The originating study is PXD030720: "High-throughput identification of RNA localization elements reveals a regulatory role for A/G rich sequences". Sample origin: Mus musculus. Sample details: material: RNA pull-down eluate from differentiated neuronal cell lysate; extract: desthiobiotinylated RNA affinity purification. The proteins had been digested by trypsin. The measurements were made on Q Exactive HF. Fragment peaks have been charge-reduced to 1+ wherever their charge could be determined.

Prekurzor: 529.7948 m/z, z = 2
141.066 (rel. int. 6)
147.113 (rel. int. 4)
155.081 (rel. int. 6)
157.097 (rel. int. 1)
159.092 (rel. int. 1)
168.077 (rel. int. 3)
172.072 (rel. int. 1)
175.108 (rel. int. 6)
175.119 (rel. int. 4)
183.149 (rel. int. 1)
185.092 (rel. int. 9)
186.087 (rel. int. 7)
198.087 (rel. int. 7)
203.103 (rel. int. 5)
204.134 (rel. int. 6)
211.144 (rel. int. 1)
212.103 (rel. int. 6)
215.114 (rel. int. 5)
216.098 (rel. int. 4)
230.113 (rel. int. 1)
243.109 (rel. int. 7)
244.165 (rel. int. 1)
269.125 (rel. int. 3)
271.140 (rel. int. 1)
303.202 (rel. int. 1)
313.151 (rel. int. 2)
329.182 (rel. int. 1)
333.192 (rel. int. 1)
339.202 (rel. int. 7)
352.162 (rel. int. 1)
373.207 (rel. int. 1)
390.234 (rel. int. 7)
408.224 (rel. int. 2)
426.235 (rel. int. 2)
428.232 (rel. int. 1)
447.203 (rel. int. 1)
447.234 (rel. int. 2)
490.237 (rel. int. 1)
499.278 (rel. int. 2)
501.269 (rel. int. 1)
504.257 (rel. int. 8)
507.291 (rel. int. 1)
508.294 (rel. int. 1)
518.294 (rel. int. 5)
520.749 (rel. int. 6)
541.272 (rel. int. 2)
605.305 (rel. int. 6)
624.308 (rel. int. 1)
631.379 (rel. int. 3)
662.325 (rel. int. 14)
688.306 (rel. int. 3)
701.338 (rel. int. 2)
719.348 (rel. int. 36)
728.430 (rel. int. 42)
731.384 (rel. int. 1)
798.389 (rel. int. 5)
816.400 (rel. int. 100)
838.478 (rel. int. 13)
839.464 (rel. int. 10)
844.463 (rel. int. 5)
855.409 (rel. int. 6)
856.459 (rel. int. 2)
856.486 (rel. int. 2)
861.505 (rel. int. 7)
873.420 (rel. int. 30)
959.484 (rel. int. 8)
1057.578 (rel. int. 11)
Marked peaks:
147.113	y1+ +K
204.134	y2+ +G
303.202	y3+ +V
390.234	y4+ +S
518.294	y5+ +Q
631.379	y6+ +I
728.430	y7+ +P
856.486	y8+ +Q
203.103	b2+ +TT
373.207	y4-NH3+
501.269	y5-NH3+
838.478	y8-H2O+
839.464	y8-NH3+
185.092	b2-H2O+
313.151	b3-H2O+
175.108	a2+
329.182	int(IQS)
339.202	int(QPI)
426.235	int(PIQS)
Candidates, best first:
#1 TTQPIQSVGK (very high, 99%)
PTMs: none | Calculated mass: 1057.5768 Da | Error: -1.6 ppm | Share of listed intensity explained: 27% | Backbone bonds with an ion: 8 of 9 | Protein match: E3 ubiquitin-protein ligase RBBP6 (Rbbp6, P97868) | Residues: 1336-1345 | Species: Mus musculus | Observed mass: 1057.575 Da | Order taken from the database: none